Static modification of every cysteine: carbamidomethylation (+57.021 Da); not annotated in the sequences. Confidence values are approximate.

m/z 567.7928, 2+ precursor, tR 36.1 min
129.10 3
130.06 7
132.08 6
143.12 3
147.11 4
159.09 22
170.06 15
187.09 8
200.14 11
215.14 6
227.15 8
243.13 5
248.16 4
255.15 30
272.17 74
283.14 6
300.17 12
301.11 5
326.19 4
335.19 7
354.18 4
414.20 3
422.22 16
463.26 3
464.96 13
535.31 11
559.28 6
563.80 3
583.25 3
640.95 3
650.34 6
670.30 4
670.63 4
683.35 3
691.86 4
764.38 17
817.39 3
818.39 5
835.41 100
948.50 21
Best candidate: WIANDISSTK
Conf.: very high
Lower-ranked matches: none
Calculated mass: 1133.5717 Da | Precursor error: -0.6 ppm | Share of listed intensity explained: 67% | Cleavages seen: 9 of 9 | Neutral mass: 1133.571 Da | Order taken from the database: none
Matched peaks: 129.10 [y1-18]; 147.11 [y1]; 159.09 [immonium W]; 248.16 [y2]; 272.17 [a2]; 300.17 [b2]; 301.11 [int(AND)]; 335.19 [y3]; 414.20 [int(IAND)]; 422.22 [y4]; 535.31 [y5]; 559.28 [p-17^2+]; 583.25 [b5-17]; 650.34 [y6]; 764.38 [y7]; 835.41 [y8]; 948.50 [y9]

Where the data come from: The sample was sourced from Homo sapiens. Fragmentation was carried out by HCD.